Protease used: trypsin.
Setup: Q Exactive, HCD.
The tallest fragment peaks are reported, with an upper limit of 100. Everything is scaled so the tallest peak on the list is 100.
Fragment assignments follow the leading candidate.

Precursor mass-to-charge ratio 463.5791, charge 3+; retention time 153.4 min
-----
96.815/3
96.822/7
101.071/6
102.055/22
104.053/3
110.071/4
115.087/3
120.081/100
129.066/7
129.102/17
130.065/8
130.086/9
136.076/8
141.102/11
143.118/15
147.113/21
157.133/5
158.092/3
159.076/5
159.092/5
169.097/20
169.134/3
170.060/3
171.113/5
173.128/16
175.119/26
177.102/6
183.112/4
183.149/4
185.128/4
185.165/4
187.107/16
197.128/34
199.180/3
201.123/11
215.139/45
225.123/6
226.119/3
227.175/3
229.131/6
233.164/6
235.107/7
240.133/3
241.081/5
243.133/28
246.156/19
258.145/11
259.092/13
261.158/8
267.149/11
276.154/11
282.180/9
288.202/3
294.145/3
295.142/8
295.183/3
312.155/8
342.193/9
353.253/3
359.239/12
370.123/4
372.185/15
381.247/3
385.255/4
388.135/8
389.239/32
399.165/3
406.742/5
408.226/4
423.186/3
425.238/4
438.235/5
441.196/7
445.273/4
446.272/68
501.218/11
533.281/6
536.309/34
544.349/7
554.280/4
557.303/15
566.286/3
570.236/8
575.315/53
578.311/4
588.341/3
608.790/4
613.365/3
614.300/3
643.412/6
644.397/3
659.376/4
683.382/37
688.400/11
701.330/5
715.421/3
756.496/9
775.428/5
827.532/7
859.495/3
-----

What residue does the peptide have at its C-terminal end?
R = arginine.

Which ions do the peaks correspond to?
[(175.119, "y(1)"), (246.156, "y(2)"), (359.239, "y(3)"), (446.272, "y(4)"), (575.315, "y(5)"), (688.400, "y(6)"), (775.428, "y(7)"), (243.133, "b(2)"), (501.218, "b(4)"), (614.300, "b(5)"), (701.330, "b(6)"), (158.092, "y(1)-NH3"), (229.131, "y(2)-NH3"), (557.303, "y(5)-H2O"), (225.123, "b(2)-H2O"), (215.139, "a(2)"), (370.123, "internal EEE-H2O"), (388.135, "internal EEE"), (102.055, "imm. E")]

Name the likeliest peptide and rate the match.
LEEELSLESIAR (near certain)

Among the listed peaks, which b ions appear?
b2, b4, b5 and b6.

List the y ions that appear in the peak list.
y1, y2, y3, y4, y5, y6 and y7.

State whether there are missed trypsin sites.
Missed sites: 0.